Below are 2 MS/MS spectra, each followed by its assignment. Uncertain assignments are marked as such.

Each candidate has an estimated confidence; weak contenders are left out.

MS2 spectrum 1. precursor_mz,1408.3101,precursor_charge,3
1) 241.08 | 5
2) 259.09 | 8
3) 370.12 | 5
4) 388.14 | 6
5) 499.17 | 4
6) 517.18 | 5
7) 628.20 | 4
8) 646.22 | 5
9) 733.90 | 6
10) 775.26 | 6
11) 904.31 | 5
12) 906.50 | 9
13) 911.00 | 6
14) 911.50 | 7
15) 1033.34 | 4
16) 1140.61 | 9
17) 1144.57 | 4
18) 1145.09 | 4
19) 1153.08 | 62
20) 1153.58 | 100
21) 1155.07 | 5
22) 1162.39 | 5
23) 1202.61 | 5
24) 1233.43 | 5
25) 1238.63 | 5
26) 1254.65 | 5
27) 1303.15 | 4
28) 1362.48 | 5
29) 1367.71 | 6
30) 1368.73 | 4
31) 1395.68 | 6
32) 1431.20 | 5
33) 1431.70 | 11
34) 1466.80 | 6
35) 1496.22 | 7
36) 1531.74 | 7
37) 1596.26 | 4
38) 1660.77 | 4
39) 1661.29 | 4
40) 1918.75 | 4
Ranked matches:
  EEEEEEEEEAEAGEEAVPEEEGPTVVLNPHPSLGYKEI (99%)
Precursor error: +7.7 ppm
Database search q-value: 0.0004
Protein match: Chromogranin-A (CHGA, P10645)
Cleavage: one end was not made by the enzyme
Peak annotations: 906.50 y8; 1140.61 y10; 1254.65 y11; 1466.80 y13; 733.90 y13^2+; 911.00 y17^2+; 1153.08 y21^2+; 1202.61 y22^2+; 1395.68 y26^2+; 1431.20 y27^2+; 259.09 b2; 388.14 b3; 517.18 b4; 646.22 b5; 775.26 b6; 904.31 b7; 1033.34 b8; 1162.39 b9; 1233.43 b10; 1362.48 b11; 1144.57 y21-17^2+; 241.08 b2-18; 370.12 b3-18; 499.17 b4-18; 628.20 b5-18; 911.50 y17^2+ iso1; 1153.58 y21^2+ iso1; 1431.70 y27^2+ iso1

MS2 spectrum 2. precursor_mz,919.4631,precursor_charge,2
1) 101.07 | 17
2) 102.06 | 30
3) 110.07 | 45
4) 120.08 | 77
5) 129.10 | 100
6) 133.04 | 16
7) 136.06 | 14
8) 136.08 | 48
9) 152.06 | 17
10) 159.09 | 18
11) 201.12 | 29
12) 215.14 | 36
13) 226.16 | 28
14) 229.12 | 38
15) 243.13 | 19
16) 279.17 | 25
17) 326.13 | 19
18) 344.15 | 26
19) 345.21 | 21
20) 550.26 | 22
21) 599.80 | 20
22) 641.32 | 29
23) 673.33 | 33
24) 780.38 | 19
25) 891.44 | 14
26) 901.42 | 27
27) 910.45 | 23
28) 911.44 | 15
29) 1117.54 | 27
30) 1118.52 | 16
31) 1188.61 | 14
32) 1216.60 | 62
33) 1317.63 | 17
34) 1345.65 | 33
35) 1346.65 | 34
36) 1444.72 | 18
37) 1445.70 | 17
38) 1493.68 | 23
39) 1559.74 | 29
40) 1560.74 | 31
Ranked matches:
  EIFDSRGNPTVEVDLF (80%)
Peak annotations: 279.17 y2; 243.13 b2; 1117.54 b10; 1216.60 b11; 1345.65 b12; 673.33 b12^2+; 1444.72 b13; 1559.74 b14; 780.38 b14^2+; 901.42 b8-18; 550.26 b10-18^2+; 599.80 b11-18^2+; 102.06 a1; 215.14 a2; 1188.61 a11; 910.45 p-18^2+; 201.12 internal-TV; 229.12 internal-VE; 326.13 internal-EVD-18; 344.15 internal-EVD; 641.32 internal-PTVEVD; 120.08 immonium F; 1346.65 b12 iso1; 1560.74 b14 iso1

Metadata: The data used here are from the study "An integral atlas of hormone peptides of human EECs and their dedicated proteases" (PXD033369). Taxon: Homo sapiens. Proteins were cut into peptides with trypsin. The mass spectrometer used for acquisition was Orbitrap Exploris 480.